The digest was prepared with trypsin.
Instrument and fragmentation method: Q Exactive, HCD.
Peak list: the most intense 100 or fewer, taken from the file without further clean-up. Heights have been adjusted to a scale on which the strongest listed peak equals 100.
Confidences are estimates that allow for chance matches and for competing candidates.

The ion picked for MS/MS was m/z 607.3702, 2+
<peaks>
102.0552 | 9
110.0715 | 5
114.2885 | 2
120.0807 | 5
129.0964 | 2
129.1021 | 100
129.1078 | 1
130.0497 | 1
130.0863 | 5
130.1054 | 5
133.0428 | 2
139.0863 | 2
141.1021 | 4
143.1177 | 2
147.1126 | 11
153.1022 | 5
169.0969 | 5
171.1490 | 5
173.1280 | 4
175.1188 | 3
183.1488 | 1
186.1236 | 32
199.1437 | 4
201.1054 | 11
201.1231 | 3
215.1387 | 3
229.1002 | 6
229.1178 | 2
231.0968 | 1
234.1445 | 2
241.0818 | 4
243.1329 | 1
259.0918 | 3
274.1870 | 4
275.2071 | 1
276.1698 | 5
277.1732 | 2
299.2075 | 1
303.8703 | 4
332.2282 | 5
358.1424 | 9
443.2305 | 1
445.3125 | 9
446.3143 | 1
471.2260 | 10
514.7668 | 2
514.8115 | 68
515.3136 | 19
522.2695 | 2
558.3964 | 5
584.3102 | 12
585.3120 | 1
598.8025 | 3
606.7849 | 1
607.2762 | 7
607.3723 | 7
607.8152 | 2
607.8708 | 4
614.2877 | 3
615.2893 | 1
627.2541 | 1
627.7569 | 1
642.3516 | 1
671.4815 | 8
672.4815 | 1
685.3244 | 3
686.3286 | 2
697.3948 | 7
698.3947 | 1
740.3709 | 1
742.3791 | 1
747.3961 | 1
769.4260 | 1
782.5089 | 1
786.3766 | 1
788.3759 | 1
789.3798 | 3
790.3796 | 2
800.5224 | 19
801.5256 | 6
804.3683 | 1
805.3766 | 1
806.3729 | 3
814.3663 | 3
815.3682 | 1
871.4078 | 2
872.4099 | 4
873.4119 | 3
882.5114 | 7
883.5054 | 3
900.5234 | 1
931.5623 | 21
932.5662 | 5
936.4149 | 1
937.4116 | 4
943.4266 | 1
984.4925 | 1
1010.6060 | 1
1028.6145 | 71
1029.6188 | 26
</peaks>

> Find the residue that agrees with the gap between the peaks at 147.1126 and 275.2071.
Taking the difference yields 128.0945, in agreement with lysine (K), residue mass 128.0950.

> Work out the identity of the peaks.
147.11 (y1 +K), 275.21 (y2 +K), 332.23 (y3 +G), 445.31 (y4 +I), 558.40 (y5 +I), 671.48 (y6 +L), 800.52 (y7 +E), 931.56 (y8 +M), 1028.61 (y9 +P), 514.81 (y9^2), 186.12 (b2 +GK), 769.43 (b7), 882.51 (b8 +I), 129.10 (y1-H2O), 130.09 (y1-NH3), 782.51 (y7-H2O), 1010.61 (y9-H2O), 169.10 (b2-NH3), 607.37 (p^2), 201.11 (internal PM-CO), 215.14 (internal EL-CO), 229.10 (internal PM), 243.13 (internal EL), 299.21 (internal IGK), 358.14 (internal PME), 471.23 (internal PMEL), 584.31 (internal PMELI), 697.39 (internal PMELII), 102.06 (immonium E), 446.31 (y4 iso1), 515.31 (y9^2 iso1), 585.31 (internal PMELI iso1), 607.87 (p^2 iso1), 672.48 (y6 iso1), 698.39 (internal PMELII iso1), 801.53 (y7 iso1), 932.57 (y8 iso1), 1029.62 (y9 iso1)

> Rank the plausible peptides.
GKPMELIIGKK 99%

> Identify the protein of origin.
AH receptor-interacting protein (AIP, O00170), residues 57 to 67.

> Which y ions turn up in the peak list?
y1, y2, y3, y4, y5, y6, y7, y8 and y9.